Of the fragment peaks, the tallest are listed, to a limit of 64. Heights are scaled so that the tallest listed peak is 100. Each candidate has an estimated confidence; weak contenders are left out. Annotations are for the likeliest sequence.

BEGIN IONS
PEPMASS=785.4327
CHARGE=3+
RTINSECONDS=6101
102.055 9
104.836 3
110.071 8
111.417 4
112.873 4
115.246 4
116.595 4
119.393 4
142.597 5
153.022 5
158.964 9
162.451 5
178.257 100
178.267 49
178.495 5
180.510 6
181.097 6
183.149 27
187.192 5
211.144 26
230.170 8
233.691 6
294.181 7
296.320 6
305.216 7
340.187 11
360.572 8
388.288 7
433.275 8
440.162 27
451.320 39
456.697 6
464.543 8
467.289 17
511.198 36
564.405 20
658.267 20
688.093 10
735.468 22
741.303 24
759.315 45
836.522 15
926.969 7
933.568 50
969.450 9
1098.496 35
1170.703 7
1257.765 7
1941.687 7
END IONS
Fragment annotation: {"immonium E": 102.055, "immonium H": 110.071, "internal PL-CO": 183.149, "internal PL": 211.144, "intact tag": 305.216, "internal PLE": 340.187, "b3": 440.162, "y1": 451.320, "y6++": 467.289, "b4": 511.198, "y2": 564.405, "b5": 658.267, "y4": 735.468, "b6-H2O": 741.303, "b6": 759.315, "y5": 836.522, "y6": 933.568, "b8": 969.450, "b9": 1098.496}
Possible peptides:
- (ac)-MEHAFTPLEPLLPTGNLK(tmtpro) [very high]
Elemental formula: C102[13C]7H173N23[15N]2O30S
Protein match: Thiamine pyrophosphokinase 1 (Tpk1, Q9R0M5)
Residues: 1-18

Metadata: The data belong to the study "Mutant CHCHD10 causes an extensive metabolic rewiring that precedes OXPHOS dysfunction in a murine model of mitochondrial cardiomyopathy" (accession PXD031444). This one is from Mus musculus. Sample details: material: heart. The peptides result from digestion with trypsin. Mass spectrometer Orbitrap Fusion Lumos, fragmentation HCD.